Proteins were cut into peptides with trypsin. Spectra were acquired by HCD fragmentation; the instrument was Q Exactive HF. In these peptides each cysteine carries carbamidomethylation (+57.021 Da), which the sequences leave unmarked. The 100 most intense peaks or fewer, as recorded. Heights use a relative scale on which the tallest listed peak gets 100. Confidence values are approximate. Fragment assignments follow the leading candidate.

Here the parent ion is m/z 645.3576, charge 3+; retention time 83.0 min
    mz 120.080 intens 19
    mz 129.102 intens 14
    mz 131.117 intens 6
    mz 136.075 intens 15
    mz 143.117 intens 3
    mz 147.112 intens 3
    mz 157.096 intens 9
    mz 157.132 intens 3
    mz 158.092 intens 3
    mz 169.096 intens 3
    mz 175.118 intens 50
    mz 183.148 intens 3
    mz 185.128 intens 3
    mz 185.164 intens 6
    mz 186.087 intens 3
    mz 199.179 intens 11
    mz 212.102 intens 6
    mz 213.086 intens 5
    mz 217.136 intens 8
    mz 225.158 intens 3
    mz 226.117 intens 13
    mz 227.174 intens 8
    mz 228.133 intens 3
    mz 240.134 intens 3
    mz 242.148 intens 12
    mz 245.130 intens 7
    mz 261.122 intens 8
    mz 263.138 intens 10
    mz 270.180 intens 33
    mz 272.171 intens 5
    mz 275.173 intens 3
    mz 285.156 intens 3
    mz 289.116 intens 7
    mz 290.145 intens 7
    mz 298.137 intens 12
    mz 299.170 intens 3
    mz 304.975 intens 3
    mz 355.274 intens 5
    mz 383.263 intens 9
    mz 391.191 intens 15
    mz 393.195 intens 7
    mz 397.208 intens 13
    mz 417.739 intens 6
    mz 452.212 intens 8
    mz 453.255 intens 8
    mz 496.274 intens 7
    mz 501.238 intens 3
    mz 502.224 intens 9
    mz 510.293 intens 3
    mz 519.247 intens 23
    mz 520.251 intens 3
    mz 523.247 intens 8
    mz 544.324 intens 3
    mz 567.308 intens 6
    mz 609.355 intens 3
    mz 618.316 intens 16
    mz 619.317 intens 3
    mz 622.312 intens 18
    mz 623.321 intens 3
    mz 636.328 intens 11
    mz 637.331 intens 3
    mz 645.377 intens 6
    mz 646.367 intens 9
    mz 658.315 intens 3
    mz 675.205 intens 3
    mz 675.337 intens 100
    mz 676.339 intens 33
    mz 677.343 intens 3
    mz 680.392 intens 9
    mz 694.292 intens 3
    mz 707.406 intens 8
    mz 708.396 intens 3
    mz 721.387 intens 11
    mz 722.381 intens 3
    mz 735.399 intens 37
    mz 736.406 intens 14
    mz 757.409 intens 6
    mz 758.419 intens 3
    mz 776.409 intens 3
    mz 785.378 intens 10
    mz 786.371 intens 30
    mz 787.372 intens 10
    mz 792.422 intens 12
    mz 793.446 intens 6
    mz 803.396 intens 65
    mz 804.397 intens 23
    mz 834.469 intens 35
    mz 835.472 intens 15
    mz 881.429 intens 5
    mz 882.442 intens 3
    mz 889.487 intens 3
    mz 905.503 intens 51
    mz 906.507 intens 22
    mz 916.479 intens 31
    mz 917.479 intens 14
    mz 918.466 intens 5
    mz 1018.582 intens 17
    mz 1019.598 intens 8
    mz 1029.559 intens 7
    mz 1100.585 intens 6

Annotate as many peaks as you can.
ion	m/z
int GV-CO	129.102
int GV	157.096
int AL-CO	157.132
y1-NH3	158.092
y1	175.118
a2	183.148
int AL	185.128
int QG	186.087
int LL-CO	199.179
int PQ	226.117
int LL	227.174
int VQ	228.133
int LQ	242.148
int AVV	270.180
int QGV	285.156
y2	290.145
int PEA	298.137
int LQG	299.170
int VVAL	383.263
y3	391.191
y7-H2O^2	393.195
int PEAV	397.208
int PQPE	452.212
int PEAVV	496.274
y4-H2O	501.238
y4-NH3	502.224
y4	519.247
y4 13C	520.251
int PQPEA	523.247
int PEAVVA	567.308
y5	618.316
y5 13C	619.317
int PQPEAV	622.312
int PQPEAV 13C	623.321
b6	636.328
b6 13C	637.331
y6-NH3	658.315
y6	675.337
y6 13C	676.339
y6 13C2	677.343
a7	707.406
b7	735.399
b7 13C	736.406
y7-H2O	785.378
y7-NH3	786.371
y7-NH3 13C	787.372
y7	803.396
y7 13C	804.397
b8	834.469
b8 13C	835.472
b9	905.503
b9 13C	906.507
y8	916.479
y8 13C	917.479
b10	1018.582
y9	1029.559
y10	1100.585

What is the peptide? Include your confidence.
LPQPEAVVALLQGVQTDR
Assignment confidence: 98%
Close rivals: none close

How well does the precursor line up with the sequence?
The calculated m/z equals 645.3617; accordingly, the error equals -6.4 ppm.

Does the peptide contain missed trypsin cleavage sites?
None present.

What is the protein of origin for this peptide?
Protein scribble homolog (Scrib, Q80U72), residues 618 to 635.